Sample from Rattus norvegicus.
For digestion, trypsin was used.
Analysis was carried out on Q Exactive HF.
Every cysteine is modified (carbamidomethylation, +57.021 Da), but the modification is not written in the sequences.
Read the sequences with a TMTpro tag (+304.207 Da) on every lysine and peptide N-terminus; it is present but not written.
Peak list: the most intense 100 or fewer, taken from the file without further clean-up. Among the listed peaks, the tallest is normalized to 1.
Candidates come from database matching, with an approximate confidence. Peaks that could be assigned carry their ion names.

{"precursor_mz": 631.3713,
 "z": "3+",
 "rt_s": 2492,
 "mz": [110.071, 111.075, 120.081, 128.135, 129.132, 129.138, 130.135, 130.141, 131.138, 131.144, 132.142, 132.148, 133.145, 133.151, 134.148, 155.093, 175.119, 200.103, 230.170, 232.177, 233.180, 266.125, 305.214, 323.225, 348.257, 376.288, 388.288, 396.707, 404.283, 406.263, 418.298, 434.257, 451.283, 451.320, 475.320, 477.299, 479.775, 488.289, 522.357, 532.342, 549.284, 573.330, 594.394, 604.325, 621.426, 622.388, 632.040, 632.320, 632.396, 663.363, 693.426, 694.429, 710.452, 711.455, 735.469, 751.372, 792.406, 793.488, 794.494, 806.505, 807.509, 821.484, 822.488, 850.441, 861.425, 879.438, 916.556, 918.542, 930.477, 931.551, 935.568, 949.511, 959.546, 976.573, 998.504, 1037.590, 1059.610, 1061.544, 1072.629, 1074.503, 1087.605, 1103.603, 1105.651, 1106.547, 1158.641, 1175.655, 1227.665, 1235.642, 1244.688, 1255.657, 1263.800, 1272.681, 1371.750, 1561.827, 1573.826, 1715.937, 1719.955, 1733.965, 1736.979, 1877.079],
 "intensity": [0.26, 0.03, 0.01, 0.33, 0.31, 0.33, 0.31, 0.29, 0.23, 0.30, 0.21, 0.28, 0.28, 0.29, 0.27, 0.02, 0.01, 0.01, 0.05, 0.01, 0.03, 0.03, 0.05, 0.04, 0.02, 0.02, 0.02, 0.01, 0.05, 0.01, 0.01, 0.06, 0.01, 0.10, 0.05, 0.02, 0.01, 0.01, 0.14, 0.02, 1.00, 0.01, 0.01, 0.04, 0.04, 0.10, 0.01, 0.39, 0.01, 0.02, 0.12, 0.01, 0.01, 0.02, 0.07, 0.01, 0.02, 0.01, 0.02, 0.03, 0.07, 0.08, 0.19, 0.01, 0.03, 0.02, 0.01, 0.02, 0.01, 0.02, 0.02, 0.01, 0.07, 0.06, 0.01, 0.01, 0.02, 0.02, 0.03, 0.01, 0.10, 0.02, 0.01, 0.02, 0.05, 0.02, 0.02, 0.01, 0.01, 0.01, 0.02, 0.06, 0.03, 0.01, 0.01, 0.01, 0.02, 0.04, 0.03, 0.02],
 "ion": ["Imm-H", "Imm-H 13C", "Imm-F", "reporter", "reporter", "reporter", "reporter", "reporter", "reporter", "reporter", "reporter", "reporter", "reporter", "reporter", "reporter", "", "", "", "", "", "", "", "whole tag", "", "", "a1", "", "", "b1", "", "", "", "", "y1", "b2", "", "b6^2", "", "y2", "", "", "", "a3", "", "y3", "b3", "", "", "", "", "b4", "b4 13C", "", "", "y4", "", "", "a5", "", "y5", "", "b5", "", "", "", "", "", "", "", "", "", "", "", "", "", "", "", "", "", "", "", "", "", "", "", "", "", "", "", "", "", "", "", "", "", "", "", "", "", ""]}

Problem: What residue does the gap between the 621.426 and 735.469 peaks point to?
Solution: A difference of 114.043 is observed; it matches asparagine (N), residue mass 114.043.

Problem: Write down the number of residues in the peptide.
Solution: A total of 12 residues.

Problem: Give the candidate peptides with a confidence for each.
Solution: VAFAQHQANVAK 99%